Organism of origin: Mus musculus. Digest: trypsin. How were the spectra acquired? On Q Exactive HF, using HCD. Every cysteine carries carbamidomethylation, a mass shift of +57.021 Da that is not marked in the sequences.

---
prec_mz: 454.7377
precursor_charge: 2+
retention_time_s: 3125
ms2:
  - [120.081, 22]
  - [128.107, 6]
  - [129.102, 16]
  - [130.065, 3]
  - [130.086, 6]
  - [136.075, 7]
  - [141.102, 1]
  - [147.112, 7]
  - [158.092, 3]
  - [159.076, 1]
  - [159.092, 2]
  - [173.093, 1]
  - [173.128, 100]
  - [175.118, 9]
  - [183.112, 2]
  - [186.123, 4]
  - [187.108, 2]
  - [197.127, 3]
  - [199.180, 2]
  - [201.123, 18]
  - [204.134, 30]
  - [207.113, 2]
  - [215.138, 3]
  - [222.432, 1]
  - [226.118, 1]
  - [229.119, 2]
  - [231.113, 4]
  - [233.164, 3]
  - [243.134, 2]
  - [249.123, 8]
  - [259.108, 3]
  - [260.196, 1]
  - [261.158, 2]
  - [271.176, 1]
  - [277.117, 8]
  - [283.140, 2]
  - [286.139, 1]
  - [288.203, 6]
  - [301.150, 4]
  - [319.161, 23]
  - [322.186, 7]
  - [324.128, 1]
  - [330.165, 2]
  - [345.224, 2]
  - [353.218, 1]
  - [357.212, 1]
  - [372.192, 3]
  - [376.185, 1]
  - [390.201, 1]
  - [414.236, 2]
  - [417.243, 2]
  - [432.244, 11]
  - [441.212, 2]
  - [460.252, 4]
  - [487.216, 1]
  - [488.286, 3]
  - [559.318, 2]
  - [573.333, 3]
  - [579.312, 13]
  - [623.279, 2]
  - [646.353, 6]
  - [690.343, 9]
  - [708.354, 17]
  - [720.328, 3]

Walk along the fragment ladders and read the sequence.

The 2+ precursor at m/z 454.7377 corresponds to a neutral mass of 907.461 Da.

y ions in order from the C-terminus, measured from water plus a proton (19.018):
y1 147.112: +128.094 = K
y2 204.134: +57.022 = G
y3 319.161: +115.027 = D
y4 432.244: +113.083 = L/I
y5 579.312: +147.068 = F
y6 708.354: +129.042 = E
Taking the last y ion from MH+ leaves 200.11 = a gap consistent with L/I + S, or T + V

b series read N-terminus first; origin at a proton (1.007):
b2 201.123: +200.116 = a gap consistent with L/I + S, or T + V
b3 330.165: +129.042 = E

Result: [200.116 Da]EFLDGK, incomplete where a mass is shown. Each L may be isoleucine.

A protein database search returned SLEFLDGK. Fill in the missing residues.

200.116: SL, 200.116 by calculation
Its calculated mass is 907.465 Da, and the precursor gives 907.461.

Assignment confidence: near certain
Peak annotations: 120.081 [Imm-F], 129.102 [y1-H2O], 130.086 [y1-NH3], 147.112 [y1], 173.128 [a2], 183.112 [b2-H2O], 186.123 [y2-H2O], 187.108 [y2-NH3], 201.123 [b2], 204.134 [y2], 215.138 [LE-CO internal], 229.119 [LD internal], 233.164 [FL-CO internal], 243.134 [LE internal], 249.123 [EF-CO internal], 259.108 [EF-H2O internal], 261.158 [FL internal], 277.117 [EF internal], 286.139 [LDG internal], 301.150 [y3-H2O], 319.161 [y3], 330.165 [b3], 372.192 [LEF-H2O internal], 376.185 [FLD internal], 390.201 [LEF internal], 414.236 [y4-H2O], 432.244 [y4], 579.312 [y5], 690.343 [y6-H2O], 708.354 [y6]